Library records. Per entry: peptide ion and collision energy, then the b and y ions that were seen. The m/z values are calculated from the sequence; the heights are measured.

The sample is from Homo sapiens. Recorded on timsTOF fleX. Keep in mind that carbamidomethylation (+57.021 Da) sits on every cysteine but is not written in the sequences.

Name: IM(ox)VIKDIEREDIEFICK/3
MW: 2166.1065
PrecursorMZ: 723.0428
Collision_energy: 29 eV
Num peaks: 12
261.127 69 b2
360.195 26 b3
473.279 54 b4
567.296 48 y4
679.853 100 b11^2+
716.401 64 b6
726.364 74 y11^2+
847.925 89 y13^2+
874.450 72 b14^2+
904.467 80 y14^2+
930.992 67 b15^2+
954.001 73 y15^2+

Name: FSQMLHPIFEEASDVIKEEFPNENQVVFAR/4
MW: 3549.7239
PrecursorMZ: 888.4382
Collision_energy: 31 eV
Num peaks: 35
246.156 33 y2
360.214 30 y6^2+
363.166 21 b3
393.224 17 y3
492.293 63 y4
551.281 24 b9^2+
587.304 100 y10^2+
591.361 20 y5
615.802 22 b10^2+
660.838 19 y11^2+
680.324 43 b11^2+
715.842 33 b12^2+
719.420 21 y6
744.350 30 b6
759.358 42 b13^2+
816.872 40 b14^2+
833.463 19 y7
853.928 16 y14^2+
866.406 15 b15^2+
910.471 45 y15^2+
962.505 21 y8
986.995 29 b17^2+
1017.518 21 y17^2+
1061.034 21 y18^2+
1076.548 27 y9
1116.038 31 b19^2+
1161.074 26 y20^2+
1173.601 4 y10
1189.572 23 b20^2+
1225.595 26 y21^2+
1295.120 32 b22^2+
1359.641 26 b11
1480.692 4 b25^2+
1578.755 8 y13
1632.736 11 b14

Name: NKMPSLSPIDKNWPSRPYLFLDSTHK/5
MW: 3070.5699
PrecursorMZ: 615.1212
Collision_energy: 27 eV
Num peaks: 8
379.697 93 b7^2+
385.219 43 y3
558.270 43 b5
587.278 100 y5
671.354 91 b6
700.362 95 y6
758.387 84 b7
847.431 90 y7